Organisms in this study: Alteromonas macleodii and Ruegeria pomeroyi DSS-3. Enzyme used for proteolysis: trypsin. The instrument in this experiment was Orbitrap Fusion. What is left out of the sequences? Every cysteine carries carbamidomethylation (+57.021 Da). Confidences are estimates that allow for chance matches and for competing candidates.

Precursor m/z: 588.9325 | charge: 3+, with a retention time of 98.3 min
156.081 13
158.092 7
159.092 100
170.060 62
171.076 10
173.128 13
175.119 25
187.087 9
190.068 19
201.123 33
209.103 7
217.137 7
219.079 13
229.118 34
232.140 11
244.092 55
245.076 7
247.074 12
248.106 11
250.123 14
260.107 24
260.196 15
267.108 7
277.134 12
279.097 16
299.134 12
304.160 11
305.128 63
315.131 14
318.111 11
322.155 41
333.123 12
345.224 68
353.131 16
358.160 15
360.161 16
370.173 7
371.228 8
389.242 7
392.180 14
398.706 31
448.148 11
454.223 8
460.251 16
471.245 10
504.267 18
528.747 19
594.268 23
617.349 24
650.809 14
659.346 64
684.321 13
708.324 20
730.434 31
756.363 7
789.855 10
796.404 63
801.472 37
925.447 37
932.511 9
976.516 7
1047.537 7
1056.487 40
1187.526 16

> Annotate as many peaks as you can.
175.119  y1 +R
232.140  y2 +G
345.224  y3 +L
460.251  y4 +D
659.346  y6 +AQ
796.404  y7 +H
398.706  y7++
925.447  y8 +E
1056.487  y9 +M
528.747  y9++
1187.526  y10 +M
594.268  y10++
650.809  y11++ +L
708.324  y12++ +D
789.855  y13++ +Y
158.092  y1-NH3
454.223  y8-H2O++
322.155  a2
201.123  int. DL-CO
209.103  int. HA
229.118  int. DL
244.092  int. QD
267.108  int. EH
279.097  int. YD
315.131  int. AQD
360.161  int. DLM
392.180  int. YDL
159.092  Imm-W

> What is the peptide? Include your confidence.
WYDLMMEHAQDLGR (confidence 99%)

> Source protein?
Succinate-semialdehyde dehydrogenase (gabD-2, Q5LN84, Ruegeria pomeroyi), residues 99 to 112.